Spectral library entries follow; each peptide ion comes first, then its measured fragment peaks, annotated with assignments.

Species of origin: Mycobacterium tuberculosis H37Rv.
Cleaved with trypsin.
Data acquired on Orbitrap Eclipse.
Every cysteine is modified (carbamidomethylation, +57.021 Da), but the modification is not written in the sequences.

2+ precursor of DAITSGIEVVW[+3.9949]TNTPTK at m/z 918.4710
[159.076,0.173] a2
[171.076,0.082]
[175.119,0.082]
[187.071,0.271] b2
[197.128,0.081] int IT-H2O
[215.139,0.156] int IT
[226.119,0.185]
[228.097,0.078]
[240.134,0.093]
[248.160,0.083] y2
[272.161,0.111] a3
[300.156,0.423] b3
[327.204,0.084] y3-H2O
[329.146,0.172]
[331.198,0.141]
[345.175,0.271]
[345.214,0.569] y3
[357.140,0.082]
[359.194,0.098] int ITSG
[383.193,0.226] b4-H2O
[393.225,0.187]
[401.204,0.296] b4
[446.262,0.220] y4
[470.227,0.162] b5-H2O
[485.238,0.120]
[486.251,0.088]
[488.238,0.131] b5
[489.239,0.136]
[509.238,0.167]
[527.248,0.338] b6-H2O
[545.259,0.268] b6
[556.277,0.119]
[560.305,0.244] y5
[569.297,0.073]
[587.304,0.096]
[602.326,0.076]
[640.334,0.089] b7-H2O
[641.363,0.070]
[658.344,0.124] b7
[661.354,0.402] y6
[769.378,0.080] b8-H2O
[787.386,0.106] b8
[816.394,0.089]
[833.420,0.086] y7-H2O
[834.406,0.221] y7-NH3
[839.444,0.083]
[851.428,0.727] y7
[886.465,0.078]
[901.461,0.077]
[932.491,0.079] y8-H2O
[942.539,0.270]
[950.497,0.783] y8
[1041.601,0.151]
[1049.566,0.474] y9
[1112.644,0.103]
[1160.600,0.168] y10-H2O
[1178.609,1.000] y10
[1280.735,0.912]
[1291.693,0.214] y11
[1348.714,0.346] y12
[1349.717,0.359] y12 M+1
[1408.792,0.258]
[1435.747,0.292] y13
[1536.793,0.165] y14
Reliability: probable, 90%